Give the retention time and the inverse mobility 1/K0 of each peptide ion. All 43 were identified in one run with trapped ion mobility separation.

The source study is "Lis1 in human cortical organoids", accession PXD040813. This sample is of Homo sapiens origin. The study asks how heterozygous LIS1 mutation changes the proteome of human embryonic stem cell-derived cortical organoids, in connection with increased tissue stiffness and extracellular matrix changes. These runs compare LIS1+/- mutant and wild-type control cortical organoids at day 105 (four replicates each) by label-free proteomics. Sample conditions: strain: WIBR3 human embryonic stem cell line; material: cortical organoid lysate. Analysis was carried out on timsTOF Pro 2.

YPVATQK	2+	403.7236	8.0	0.723
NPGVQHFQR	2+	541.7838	7.9	0.852
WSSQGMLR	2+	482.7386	27.1	0.782
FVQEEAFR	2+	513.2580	27.6	0.805
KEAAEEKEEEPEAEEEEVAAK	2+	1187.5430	18.8	1.192
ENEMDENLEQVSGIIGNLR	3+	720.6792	77.1	0.927
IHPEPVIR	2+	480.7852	15.5	0.845
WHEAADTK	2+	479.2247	4.0	0.801
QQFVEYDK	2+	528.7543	20.7	0.841
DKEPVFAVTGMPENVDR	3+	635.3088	51.7	0.836
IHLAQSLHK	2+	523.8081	11.3	0.851
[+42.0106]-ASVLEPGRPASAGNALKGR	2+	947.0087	64.4	1.095
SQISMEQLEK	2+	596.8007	31.6	0.871
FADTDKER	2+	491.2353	2.9	0.797
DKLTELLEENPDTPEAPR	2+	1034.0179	56.1	1.130
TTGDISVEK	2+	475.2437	11.6	0.764
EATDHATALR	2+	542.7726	6.9	0.831
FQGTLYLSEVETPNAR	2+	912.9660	55.5	1.088
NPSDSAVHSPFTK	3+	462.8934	21.8	0.754
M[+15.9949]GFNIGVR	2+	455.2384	32.9	0.745
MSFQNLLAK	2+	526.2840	52.8	0.863
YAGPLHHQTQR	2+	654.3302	6.3	0.900
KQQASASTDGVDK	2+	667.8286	3.5	0.888
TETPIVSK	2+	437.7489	12.3	0.766
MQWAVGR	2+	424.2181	27.2	0.740
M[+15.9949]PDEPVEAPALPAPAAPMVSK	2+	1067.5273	58.1	1.181
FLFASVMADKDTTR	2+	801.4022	52.2	1.096
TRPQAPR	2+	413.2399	1.6	0.766
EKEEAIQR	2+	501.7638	3.0	0.774
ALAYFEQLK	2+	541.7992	48.7	0.855
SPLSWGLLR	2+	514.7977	60.2	0.836
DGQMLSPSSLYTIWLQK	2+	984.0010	88.6	1.122
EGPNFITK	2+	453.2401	23.8	0.763
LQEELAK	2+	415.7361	11.8	0.779
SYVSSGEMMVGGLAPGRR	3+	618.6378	47.1	0.903
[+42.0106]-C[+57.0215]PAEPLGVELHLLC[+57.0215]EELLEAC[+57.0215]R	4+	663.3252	94.4	0.849
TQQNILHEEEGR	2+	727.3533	30.8	0.972
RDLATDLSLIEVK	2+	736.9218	57.4	0.980
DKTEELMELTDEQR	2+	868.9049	44.2	1.007
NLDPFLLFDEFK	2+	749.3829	98.1	0.991
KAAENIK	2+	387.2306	2.7	0.743
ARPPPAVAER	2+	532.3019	6.9	0.848
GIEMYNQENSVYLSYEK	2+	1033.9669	53.3	1.132